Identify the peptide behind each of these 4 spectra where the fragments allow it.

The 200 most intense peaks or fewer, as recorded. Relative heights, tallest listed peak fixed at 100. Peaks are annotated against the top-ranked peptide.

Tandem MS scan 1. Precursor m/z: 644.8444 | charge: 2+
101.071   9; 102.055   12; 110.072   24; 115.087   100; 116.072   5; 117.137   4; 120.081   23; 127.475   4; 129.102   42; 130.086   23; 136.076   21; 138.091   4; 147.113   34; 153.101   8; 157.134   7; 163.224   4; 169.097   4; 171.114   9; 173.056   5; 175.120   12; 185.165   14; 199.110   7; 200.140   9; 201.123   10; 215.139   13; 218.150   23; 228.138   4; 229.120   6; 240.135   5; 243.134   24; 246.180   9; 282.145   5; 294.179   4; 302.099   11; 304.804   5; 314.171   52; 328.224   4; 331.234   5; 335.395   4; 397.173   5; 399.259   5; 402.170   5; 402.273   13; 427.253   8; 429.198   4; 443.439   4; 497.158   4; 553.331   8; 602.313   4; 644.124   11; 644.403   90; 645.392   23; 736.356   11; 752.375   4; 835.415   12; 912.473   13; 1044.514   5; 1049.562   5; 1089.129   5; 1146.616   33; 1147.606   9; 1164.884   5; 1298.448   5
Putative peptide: none found

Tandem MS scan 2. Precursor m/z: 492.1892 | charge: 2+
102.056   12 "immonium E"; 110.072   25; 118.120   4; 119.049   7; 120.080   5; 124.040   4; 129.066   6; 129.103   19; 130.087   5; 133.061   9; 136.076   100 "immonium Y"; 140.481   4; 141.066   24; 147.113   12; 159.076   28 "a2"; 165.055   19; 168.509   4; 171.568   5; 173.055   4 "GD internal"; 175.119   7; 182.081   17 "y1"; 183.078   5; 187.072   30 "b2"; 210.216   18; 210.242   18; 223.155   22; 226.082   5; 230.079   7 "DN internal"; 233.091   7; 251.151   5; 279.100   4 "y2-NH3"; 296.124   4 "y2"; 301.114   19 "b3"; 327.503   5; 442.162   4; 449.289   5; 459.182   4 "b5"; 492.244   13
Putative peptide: GENASGGDNY
Conf.: 75%

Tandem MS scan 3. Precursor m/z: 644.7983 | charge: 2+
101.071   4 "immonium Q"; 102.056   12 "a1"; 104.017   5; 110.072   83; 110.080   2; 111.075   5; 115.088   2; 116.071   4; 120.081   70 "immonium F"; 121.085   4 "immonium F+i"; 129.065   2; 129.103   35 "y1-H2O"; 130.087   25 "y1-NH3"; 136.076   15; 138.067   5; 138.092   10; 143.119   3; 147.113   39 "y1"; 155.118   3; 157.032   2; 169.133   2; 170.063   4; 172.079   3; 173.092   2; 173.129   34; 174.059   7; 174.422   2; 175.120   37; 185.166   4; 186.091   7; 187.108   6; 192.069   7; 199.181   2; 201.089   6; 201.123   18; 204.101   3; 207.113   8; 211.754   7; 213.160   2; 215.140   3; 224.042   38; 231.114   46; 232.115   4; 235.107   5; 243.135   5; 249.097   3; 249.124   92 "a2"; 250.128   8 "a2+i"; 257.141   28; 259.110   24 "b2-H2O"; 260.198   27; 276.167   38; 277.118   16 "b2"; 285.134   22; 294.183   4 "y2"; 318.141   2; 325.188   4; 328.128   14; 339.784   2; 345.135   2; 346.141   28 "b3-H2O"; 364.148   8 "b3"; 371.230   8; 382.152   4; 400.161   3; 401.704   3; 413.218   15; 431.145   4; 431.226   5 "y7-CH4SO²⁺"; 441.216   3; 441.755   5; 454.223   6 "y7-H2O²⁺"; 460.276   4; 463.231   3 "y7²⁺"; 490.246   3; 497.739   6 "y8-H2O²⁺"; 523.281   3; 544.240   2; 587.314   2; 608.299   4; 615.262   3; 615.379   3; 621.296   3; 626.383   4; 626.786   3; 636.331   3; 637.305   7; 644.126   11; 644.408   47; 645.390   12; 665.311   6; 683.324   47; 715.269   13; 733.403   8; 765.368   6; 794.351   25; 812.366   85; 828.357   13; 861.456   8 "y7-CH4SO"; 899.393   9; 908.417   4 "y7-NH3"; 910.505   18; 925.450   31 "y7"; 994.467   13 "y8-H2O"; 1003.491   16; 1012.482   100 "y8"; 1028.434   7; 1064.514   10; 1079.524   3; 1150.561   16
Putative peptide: EFSM(+15.99)NEQLFK
Conf.: 45%

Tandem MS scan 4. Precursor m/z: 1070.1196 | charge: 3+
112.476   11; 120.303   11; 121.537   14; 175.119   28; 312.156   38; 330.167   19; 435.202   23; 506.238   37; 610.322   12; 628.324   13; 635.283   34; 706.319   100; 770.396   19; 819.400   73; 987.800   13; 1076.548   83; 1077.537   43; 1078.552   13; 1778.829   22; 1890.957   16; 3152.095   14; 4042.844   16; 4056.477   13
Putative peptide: none found

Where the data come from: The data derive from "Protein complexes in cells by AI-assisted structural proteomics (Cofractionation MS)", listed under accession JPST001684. Sample source (organism): Bacillus subtilis subsp. subtilis str. 168. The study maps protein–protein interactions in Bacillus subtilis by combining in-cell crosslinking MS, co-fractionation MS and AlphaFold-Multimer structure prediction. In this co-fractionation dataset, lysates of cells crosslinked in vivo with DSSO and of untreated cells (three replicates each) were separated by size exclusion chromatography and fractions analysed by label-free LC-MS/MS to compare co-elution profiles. Proteins were proteolysed with trypsin. The instrument used was Q Exactive.